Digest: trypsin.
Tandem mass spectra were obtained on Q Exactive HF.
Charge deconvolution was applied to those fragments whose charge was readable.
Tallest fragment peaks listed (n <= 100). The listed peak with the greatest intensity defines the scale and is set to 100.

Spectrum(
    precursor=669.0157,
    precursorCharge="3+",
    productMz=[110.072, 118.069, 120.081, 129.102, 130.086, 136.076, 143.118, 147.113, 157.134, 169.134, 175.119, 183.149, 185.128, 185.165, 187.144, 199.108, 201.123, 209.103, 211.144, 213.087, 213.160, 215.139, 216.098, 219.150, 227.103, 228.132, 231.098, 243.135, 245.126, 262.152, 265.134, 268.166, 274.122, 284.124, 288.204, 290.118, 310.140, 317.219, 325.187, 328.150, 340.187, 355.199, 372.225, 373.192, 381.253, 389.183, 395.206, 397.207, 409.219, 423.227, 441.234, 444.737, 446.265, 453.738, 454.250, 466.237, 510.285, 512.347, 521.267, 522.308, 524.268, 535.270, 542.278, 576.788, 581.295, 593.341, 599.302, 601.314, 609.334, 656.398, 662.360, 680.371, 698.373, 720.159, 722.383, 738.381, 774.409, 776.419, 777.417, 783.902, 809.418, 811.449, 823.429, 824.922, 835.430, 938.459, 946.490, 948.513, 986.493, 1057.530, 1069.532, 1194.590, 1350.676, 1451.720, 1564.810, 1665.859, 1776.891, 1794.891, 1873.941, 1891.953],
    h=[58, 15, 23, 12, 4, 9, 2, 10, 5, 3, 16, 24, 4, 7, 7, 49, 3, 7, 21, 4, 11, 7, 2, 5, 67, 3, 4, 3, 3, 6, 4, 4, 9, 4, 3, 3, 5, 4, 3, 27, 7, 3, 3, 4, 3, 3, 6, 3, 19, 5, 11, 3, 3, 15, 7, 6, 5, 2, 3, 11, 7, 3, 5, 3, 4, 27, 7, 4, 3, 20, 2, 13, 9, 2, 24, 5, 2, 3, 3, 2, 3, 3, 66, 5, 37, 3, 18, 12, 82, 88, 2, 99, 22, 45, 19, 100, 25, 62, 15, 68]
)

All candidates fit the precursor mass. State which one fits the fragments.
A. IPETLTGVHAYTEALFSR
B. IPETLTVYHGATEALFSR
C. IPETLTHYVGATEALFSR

The answer is A, IPETLTGVHAYTEALFSR.

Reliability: confident
Fragment matches: 175.12 = y1 | 262.15 = y2 | 409.22 = y3 | 522.31 = y4 | 593.34 = y5 | 722.38 = y6 | 823.43 = y7 | 986.49 = y8 | 1057.53 = y9 | 1194.59 = y10 | 1350.68 = y12 | 1451.72 = y13 | 1564.81 = y14 | 1665.86 = y15 | 1794.89 = y16 | 1891.95 = y17 | 946.49 = y17^2 | 211.14 = b2 | 340.19 = b3 | 441.23 = b4 | 811.45 = b8 | 948.51 = b9 | 510.29 = b10^2 | 245.13 = y2-NH3 | 824.92 = y15-NH3^2 | 1776.89 = y16-H2O | 1873.94 = y17-H2O | 423.23 = b4-H2O | 183.15 = a2 | 157.13 = int(AL-CO) | 185.13 = int(AL) | 187.14 = int(TL-CO) | 199.11 = int(PE-CO) | 209.10 = int(HA) | 213.09 = int(ET-H2O) | 215.14 = int(TL) | 227.10 = int(PE) | 231.10 = int(ET) | 310.14 = int(PET-H2O) | 328.15 = int(PET) | 395.21 = int(TGVH) | 542.28 = int(PETLT) | 599.30 = int(PETLTG) | 110.07 = Imm-H | 120.08 = Imm-F | 136.08 = Imm-Y